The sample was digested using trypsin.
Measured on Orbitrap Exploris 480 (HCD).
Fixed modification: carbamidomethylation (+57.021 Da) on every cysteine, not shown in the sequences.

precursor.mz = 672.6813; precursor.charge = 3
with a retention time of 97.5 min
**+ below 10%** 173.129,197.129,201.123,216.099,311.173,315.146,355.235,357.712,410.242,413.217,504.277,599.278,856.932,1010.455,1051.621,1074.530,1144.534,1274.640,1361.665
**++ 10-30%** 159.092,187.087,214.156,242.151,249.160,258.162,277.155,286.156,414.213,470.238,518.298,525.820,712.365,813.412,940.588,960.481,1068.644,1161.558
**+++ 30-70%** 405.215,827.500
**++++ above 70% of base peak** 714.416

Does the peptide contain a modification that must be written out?
Modifications to report: none.

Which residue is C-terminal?
It is lysine (K).

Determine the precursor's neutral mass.
2015.022 Da; that is (m/z − 1.00728) times 3.

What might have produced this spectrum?
VWQLGASISNFTLEGHEK, firm

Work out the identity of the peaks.
1161.558 = y10 | 242.151 = int LGA | 286.156 = b2 | 813.412 = y7 | 258.162 = a2 | 470.238 = y4 | 159.092 = immonium W | 960.481 = y8 | 414.213 = b3 | 712.365 = y6 | 599.278 = y5 | 1074.530 = y9 | 413.217 = y3 | 1144.534 = y10-NH3 | 856.932 = y16-H2O²⁺ | 1361.665 = y12 | 216.099 = int GAS | 1274.640 = y11
Another precursor seems to contribute: YLQIIPLGAASAK (2+, m/z 672.90): 277.155 = b2 | 405.215 = b3 | 504.277 = y6 | 518.298 = b4 | 714.416 = y8 | 827.500 = y9 | 940.588 = y10 | 1068.644 = y11